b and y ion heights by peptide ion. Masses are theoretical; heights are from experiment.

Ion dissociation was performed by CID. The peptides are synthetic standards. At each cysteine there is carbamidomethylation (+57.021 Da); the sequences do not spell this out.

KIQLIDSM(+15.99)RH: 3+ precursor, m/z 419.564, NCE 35
{156.077, 18} y(1), {230.110, 3} y(3)^2, {242.186, 49} b(2), {273.626, 100} y(4)^2, {298.710, 8} b(5)^2
{312.178, 8} y(2), {331.140, 24} y(5)^2, {356.224, 3} b(6)^2, {370.245, 6} b(3), {387.682, 8} y(6)^2
{399.740, 1} b(7)^2, {444.224, 14} y(7)^2, {459.213, 8} y(3), {483.329, 44} b(4), {508.253, 51} y(8)^2
{546.245, 22} y(4), {551.308, 24} b(9)^2, {564.795, 78} y(9)^2, {596.413, 9} b(5), {661.272, 44} y(5)
{711.440, 37} b(6), {774.356, 6} y(6), {887.440, 6} y(7)

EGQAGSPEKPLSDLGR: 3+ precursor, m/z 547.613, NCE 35
{232.140, 1} y(2), {274.145, 2} y(5)^2, {315.130, 3} b(3), {345.224, 14} y(3), {379.214, 25} y(7)^2
{386.167, 3} b(4), {442.709, 2} b(9)^2, {443.188, 15} b(5), {460.251, 5} y(4), {507.783, 2} y(9)^2
{530.221, 19} b(6), {556.309, 100} y(10)^2, {591.293, 2} b(12)^2, {599.825, 29} y(11)^2, {628.336, 92} y(12)^2
{648.807, 1} b(13)^2, {660.367, 5} y(6), {663.854, 46} y(13)^2, {727.884, 4} y(14)^2, {756.316, 2} b(8)
{757.420, 27} y(7), {884.411, 2} b(9), {885.515, 1} y(8)

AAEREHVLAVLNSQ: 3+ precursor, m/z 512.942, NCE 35
{234.108, 9} y(2), {272.124, 4} b(3), {348.151, 7} y(3), {397.201, 16} b(7)^2, {428.225, 5} b(4)
{453.743, 11} b(8)^2, {461.235, 9} y(4), {489.262, 14} b(9)^2, {490.780, 11} y(9)^2, {538.796, 48} b(10)^2
{595.338, 59} b(11)^2, {631.341, 2} y(6), {633.352, 4} y(11)^2, {652.359, 45} b(12)^2, {694.327, 4} b(6)
{695.875, 100} b(13)^2, {697.873, 4} y(12)^2

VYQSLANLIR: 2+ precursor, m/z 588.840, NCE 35
{175.119, 12} y(1), {263.139, 27} b(2), {288.203, 39} y(2), {293.687, 1} y(5)^2, {391.198, 31} b(3)
{401.287, 18} y(3), {457.775, 77} y(8)^2, {478.230, 12} b(4), {515.330, 61} y(4), {539.306, 23} y(9)^2
{591.314, 3} b(5), {662.351, 29} b(6), {699.451, 29} y(6), {776.394, 6} b(7), {786.483, 100} y(7)
{889.478, 29} b(8), {914.542, 70} y(8), {1002.562, 29} b(9), {1077.605, 2} y(9)

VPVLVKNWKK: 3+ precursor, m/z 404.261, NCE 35
{147.113, 4} y(1), {197.128, 5} b(2), {275.208, 2} y(2), {288.169, 2} y(4)^2, {296.197, 2} b(3)
{375.747, 2} b(7)^2, {409.281, 1} b(4), {458.292, 14} y(7)^2, {461.287, 5} y(3), {468.787, 2} b(8)^2
{508.349, 33} b(5), {532.834, 12} b(9)^2, {556.353, 100} y(9)^2, {575.330, 2} y(4)

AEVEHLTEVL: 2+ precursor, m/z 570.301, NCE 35
{201.087, 3} b(2), {231.170, 10} y(2), {360.213, 3} y(3), {455.219, 13} b(8)^2, {461.261, 2} y(4)
{504.753, 100} b(9)^2, {679.341, 4} b(6), {711.404, 1} y(6), {780.389, 11} b(7), {840.446, 1} y(7)
{909.431, 48} b(8), {939.515, 4} y(8), {1008.500, 32} b(9)

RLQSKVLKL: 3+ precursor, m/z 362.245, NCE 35
{132.102, 14} y(1), {199.629, 2} b(3)^2, {236.678, 5} y(4)^2, {243.145, 2} b(4)^2, {260.197, 8} y(2)
{270.192, 6} b(2), {307.193, 3} b(5)^2, {344.242, 8} y(6)^2, {356.727, 100} b(6)^2, {373.281, 8} y(3)
{398.251, 13} b(3), {413.269, 11} b(7)^2, {472.349, 19} y(4), {477.316, 65} b(8)^2, {485.283, 14} b(4)
{613.378, 6} b(5), {712.446, 5} b(6), {825.531, 6} b(7)

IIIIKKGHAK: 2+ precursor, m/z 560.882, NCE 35
{218.150, 6} y(2), {227.175, 32} b(2), {334.714, 2} y(6)^2, {340.259, 29} b(3), {355.209, 5} y(3)
{383.781, 5} b(7)^2, {391.256, 6} y(7)^2, {412.230, 16} y(4), {447.798, 100} y(8)^2, {452.311, 5} b(8)^2
{453.344, 11} b(4), {487.829, 24} b(9)^2, {504.340, 31} y(9)^2, {540.325, 45} y(5), {581.438, 3} b(5)
{668.420, 34} y(6), {709.533, 9} b(6), {766.555, 9} b(7), {781.504, 43} y(7), {894.588, 45} y(8)
{903.614, 12} b(8), {974.651, 11} b(9), {1007.672, 3} y(9)